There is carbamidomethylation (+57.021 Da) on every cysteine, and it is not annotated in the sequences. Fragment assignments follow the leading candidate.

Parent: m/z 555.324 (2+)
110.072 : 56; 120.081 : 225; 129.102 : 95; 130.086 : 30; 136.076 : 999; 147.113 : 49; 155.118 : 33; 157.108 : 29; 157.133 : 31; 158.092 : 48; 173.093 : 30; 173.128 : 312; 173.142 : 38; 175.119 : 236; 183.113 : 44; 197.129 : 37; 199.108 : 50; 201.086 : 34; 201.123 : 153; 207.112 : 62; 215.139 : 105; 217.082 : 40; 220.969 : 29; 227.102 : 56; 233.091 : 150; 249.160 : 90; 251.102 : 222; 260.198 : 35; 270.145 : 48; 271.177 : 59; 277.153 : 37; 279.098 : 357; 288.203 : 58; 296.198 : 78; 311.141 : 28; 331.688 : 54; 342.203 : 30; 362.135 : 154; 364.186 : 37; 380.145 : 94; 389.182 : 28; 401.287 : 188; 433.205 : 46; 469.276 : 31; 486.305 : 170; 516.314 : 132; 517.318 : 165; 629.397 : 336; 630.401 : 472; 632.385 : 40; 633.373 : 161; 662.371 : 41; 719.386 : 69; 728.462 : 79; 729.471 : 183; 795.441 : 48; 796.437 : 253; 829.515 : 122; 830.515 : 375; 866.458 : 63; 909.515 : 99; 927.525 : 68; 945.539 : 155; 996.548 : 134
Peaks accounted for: 175.119 y1 +R, 288.203 y2 +L, 486.305 y4 +PT, 633.373 y5 +F, 796.437 y6 +Y, 909.515 y7 +L, 996.548 y8 +S, 201.123 b2 +IS, 157.108 y1-H2O, 158.092 y1-NH3, 271.177 y2-NH3, 469.276 y4-NH3, 183.113 b2-H2O, 296.198 b3-H2O, 173.128 a2, 364.186 internal SLY, 120.081 imm(F), 136.076 imm(Y)
Best candidate: ISLYFPTLR - 99%
Molecular formula: C54H84N12O13
Calculated mass: 1108.6281 Da
Share of listed intensity explained: 40%
Cleavages seen: 7 of 8
Source protein: RNA polymerase I-specific transcription initiation factor RRN3 (Rrn3, B2RS91)
Position in protein: 230-238
Organism: Mus musculus

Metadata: The specimen is from Mus musculus. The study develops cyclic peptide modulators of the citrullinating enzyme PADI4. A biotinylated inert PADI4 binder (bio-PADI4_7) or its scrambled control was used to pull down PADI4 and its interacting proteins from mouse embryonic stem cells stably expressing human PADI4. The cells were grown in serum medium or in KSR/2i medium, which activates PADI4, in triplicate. Conditions of this sample: strain: E14 mouse embryonic stem cells; material: cell lysate; genotype: stable expression of human PADI4; extract: cyclic peptide pull-down. The sample was digested using trypsin. These are HCD spectra acquired on Q Exactive.